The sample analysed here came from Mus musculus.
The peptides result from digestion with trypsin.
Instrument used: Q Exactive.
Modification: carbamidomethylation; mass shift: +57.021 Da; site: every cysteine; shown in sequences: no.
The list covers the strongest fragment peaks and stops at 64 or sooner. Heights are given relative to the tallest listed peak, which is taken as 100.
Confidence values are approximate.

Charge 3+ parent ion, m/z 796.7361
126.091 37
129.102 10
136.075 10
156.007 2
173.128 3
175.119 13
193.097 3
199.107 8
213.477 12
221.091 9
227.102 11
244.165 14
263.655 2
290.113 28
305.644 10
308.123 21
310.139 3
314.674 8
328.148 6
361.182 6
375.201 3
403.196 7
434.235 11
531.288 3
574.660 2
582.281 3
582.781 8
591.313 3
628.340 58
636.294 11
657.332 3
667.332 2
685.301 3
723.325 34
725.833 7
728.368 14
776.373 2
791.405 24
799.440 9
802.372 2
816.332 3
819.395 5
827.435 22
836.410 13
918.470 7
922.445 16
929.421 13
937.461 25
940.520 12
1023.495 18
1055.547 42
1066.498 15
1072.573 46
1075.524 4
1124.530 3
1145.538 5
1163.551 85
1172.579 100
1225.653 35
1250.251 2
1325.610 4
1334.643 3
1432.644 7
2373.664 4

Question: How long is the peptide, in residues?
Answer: A total of 22 residues.

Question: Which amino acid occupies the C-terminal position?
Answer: Arginine, i.e. R.

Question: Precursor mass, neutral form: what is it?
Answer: (m/z − 1.00728) × 3 = 2387.186 Da.

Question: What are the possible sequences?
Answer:
1. AREATQAVLDK[Acetyl]PETLSSDASTR | confident, 99%

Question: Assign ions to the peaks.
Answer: 175.119 = y1 +R, 434.235 = y4 +AST, 636.294 = y6 +SD, 723.325 = y7 +S, 836.410 = y8 +L, 937.461 = y9 +T, 1066.498 = y10 +E, 1163.551 = y11 +P, 582.281 = y11++, 667.332 = y12++ +K[Acetyl], 657.332 = b6, 728.368 = b7 +A, 827.435 = b8 +V, 940.520 = b9 +L, 1055.547 = b10 +D, 1225.653 = b11 +K[Acetyl], 310.139 = y6-NH3++, 1145.538 = y11-H2O, 799.440 = a8, 328.148 = internal PET, 126.091 = imm. K(ac)-NH3

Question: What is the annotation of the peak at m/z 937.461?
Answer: Assignment for m/z 937.461: y9, i.e. the last 9 residues (TLSSDASTR), charge 1+.